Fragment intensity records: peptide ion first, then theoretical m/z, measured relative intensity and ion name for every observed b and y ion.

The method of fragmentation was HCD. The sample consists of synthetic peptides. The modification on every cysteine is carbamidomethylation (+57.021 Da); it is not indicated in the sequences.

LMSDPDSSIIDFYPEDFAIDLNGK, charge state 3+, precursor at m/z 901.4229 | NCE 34
    (147.11 | 60) <y1>
    (245.13 | 20) <b2>
    (318.18 | 20) <y3>
    (431.26 | 21) <y4>
    (546.29 | 46) <y5>
    (609.80 | 32) <y11++>
    (659.37 | 30) <y6>
    (730.41 | 30) <y7>
    (833.33 | 18) <b8>
    (877.48 | 33) <y8>
    (946.42 | 26) <b9>
    (992.50 | 23) <y9>
    (1121.55 | 29) <y10>
    (1174.53 | 24) <b11>
    (1218.60 | 100) <y11>

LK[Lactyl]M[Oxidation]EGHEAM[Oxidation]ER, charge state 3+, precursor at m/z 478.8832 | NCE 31
    (175.12 | 30) <y1>
    (304.16 | 13) <y2>
    (314.21 | 47) <b2>
    (324.16 | 2) <b5++>
    (326.14 | 4) <y5++>
    (392.69 | 20) <b6++>
    (394.67 | 13) <y6++>
    (423.18 | 40) <y7++>
    (451.20 | 5) <y3>
    (457.21 | 5) <b7++>
    (487.70 | 20) <y8++>
    (492.73 | 1) <b8++>
    (522.23 | 32) <y4>
    (561.22 | 100) <y9++>
    (590.29 | 1) <b4>
    (647.31 | 6) <b5>
    (651.28 | 41) <y5>
    (661.28 | 66) <y10++>
    (788.34 | 13) <y6>
    (845.36 | 13) <y7>
    (974.40 | 12) <y8>
    (1121.44 | 2) <y9>

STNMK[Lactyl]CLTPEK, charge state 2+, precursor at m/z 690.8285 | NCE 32
    (147.11 | 23) <y1>
    (189.09 | 19) <b2>
    (276.16 | 10) <y2>
    (303.13 | 22) <b3>
    (373.21 | 100) <y3>
    (434.17 | 6) <b4>
    (474.25 | 1) <y7++>
    (474.26 | 38) <y4>
    (504.73 | 1) <b8++>
    (587.34 | 8) <y5>
    (634.29 | 4) <b5>
    (747.37 | 96) <y6>

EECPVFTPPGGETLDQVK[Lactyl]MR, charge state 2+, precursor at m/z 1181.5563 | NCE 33
    (175.12 | 18) <y1>
    (259.09 | 11) <b2>
    (506.28 | 9) <y3>
    (733.40 | 53) <y5>
    (750.38 | 48) <y13++>
    (848.43 | 9) <y6>
    (1062.56 | 10) <y8>
    (1305.65 | 29) <y11>
    (1402.70 | 22) <y12>
    (1499.75 | 100) <y13>
    (1600.80 | 21) <y14>

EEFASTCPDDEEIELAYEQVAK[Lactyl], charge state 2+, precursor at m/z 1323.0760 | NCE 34
    (259.09 | 100) <b2>
    (406.16 | 47) <b3>
    (477.20 | 21) <b4>
    (809.40 | 35) <y6>
    (880.44 | 20) <y7>
    (993.53 | 19) <y8>
    (1122.57 | 23) <y9>
    (1820.84 | 28) <y15>

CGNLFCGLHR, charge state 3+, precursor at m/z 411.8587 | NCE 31
    (156.59 | 9) <y2++>
    (175.12 | 100) <y1>
    (213.13 | 1) <y3++>
    (218.06 | 24) <b2>
    (241.65 | 2) <y4++>
    (312.18 | 37) <y2>
    (321.66 | 25) <y5++>
    (332.10 | 60) <b3>
    (395.19 | 50) <y6++>
    (425.26 | 13) <y3>
    (445.19 | 30) <b4>
    (451.74 | 8) <y7++>
    (482.28 | 79) <y4>
    (508.76 | 2) <y8++>
    (537.27 | 12) <y9++>
    (592.25 | 1) <b5>
    (642.31 | 91) <y5>
    (789.38 | 40) <y6>
    (902.47 | 4) <y7>

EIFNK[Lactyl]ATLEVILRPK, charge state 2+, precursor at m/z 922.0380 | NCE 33
    (147.11 | 18) <y1>
    (243.13 | 33) <b2>
    (244.17 | 19) <y2>
    (390.20 | 5) <b3>
    (400.27 | 20) <y3>
    (504.25 | 6) <b4>
    (513.35 | 16) <y4>
    (626.43 | 28) <y5>
    (704.36 | 12) <b5>
    (725.50 | 25) <y6>
    (727.44 | 14) <y12++>
    (775.40 | 6) <b6>
    (800.97 | 11) <y13++>
    (854.55 | 32) <y7>
    (967.63 | 34) <y8>
    (1068.68 | 70) <y9>
    (1139.71 | 100) <y10>
    (1339.83 | 29) <y11>
    (1453.87 | 19) <y12>
    (1600.94 | 11) <y13>

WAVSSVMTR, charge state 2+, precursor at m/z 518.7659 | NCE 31
    (175.12 | 15) <y1>
    (258.12 | 90) <b2>
    (276.17 | 6) <y2>
    (357.19 | 9) <b3>
    (407.21 | 10) <y3>
    (444.22 | 2) <b4>
    (506.28 | 10) <y4>
    (531.26 | 1) <b5>
    (593.31 | 21) <y5>
    (630.32 | 1) <b6>
    (680.34 | 100) <y6>
    (779.41 | 95) <y7>
    (850.45 | 63) <y8>

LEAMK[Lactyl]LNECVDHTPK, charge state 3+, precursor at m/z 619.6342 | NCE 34
    (147.11 | 100) <y1>
    (243.13 | 95) <b2>
    (244.17 | 76) <y2>
    (314.17 | 32) <b3>
    (345.21 | 16) <y3>
    (482.27 | 26) <y4>
    (597.30 | 16) <y5>

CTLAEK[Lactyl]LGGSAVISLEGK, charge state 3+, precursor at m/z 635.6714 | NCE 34
    (147.11 | 32) <y1>
    (204.13 | 54) <y2>
    (333.18 | 24) <y3>
    (446.26 | 23) <y4>
    (533.29 | 76) <y5>
    (646.38 | 93) <y6>
    (745.45 | 60) <y7>
    (816.48 | 30) <y8>
    (903.51 | 13) <y9>
    (945.47 | 15) <b8>
    (960.54 | 24) <y10>
    (1017.56 | 100) <y11>

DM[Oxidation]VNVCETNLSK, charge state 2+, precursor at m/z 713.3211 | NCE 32
    (147.11 | 20) <y1>
    (234.14 | 17) <y2>
    (263.07 | 100) <b2>
    (347.23 | 3) <y3>
    (362.14 | 18) <b3>
    (461.27 | 15) <y4>
    (475.73 | 1) <y8++>
    (476.18 | 14) <b4>
    (532.76 | 1) <y9++>
    (562.32 | 14) <y5>
    (575.25 | 11) <b5>
    (655.81 | 3) <y11++>
    (691.36 | 11) <y6>
    (1163.57 | 1) <y10>

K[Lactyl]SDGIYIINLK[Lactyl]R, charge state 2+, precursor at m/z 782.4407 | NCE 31
    (175.12 | 100) <y1>
    (288.16 | 22) <b2>
    (375.24 | 11) <y2>
    (403.18 | 21) <b3>
    (460.20 | 23) <b4>
    (488.32 | 7) <y3>
    (496.30 | 2) <y7++>
    (573.29 | 10) <b5>
    (602.36 | 35) <y4>
    (715.45 | 50) <y5>
    (736.35 | 3) <b6>
    (828.53 | 38) <y6>
    (849.44 | 2) <b7>
    (991.59 | 97) <y7>
    (1076.56 | 2) <b9>
    (1104.68 | 4) <y8>
    (1161.70 | 26) <y9>
    (1276.73 | 19) <y10>
    (1363.76 | 13) <y11>
    (1389.76 | 1) <b11>

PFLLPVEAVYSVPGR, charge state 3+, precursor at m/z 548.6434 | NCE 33
    (165.10 | 2) <y3++>
    (175.12 | 13) <y1>
    (245.13 | 16) <b2>
    (329.19 | 48) <y3>
    (339.68 | 2) <y6++>
    (358.21 | 28) <b3>
    (428.26 | 23) <y4>
    (471.30 | 34) <b4>
    (515.29 | 64) <y5>
    (568.35 | 10) <b5>
    (667.42 | 19) <b6>
    (678.36 | 100) <y6>
    (777.43 | 18) <y7>
    (796.46 | 23) <b7>
    (848.46 | 10) <y8>
    (867.50 | 20) <b8>
    (966.57 | 3) <b9>
    (977.51 | 4) <y9>

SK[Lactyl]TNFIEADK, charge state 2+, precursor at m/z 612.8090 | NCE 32
    (147.11 | 36) <y1>
    (262.14 | 30) <y2>
    (288.16 | 55) <b2>
    (333.18 | 40) <y3>
    (361.69 | 1) <y6++>
    (389.20 | 36) <b3>
    (446.72 | 1) <b7++>
    (462.22 | 44) <y4>
    (469.23 | 1) <y8++>
    (503.25 | 2) <b4>
    (569.29 | 11) <y9++>
    (575.30 | 20) <y5>
    (650.31 | 6) <b5>
    (722.37 | 20) <y6>
    (836.41 | 31) <y7>
    (937.46 | 100) <y8>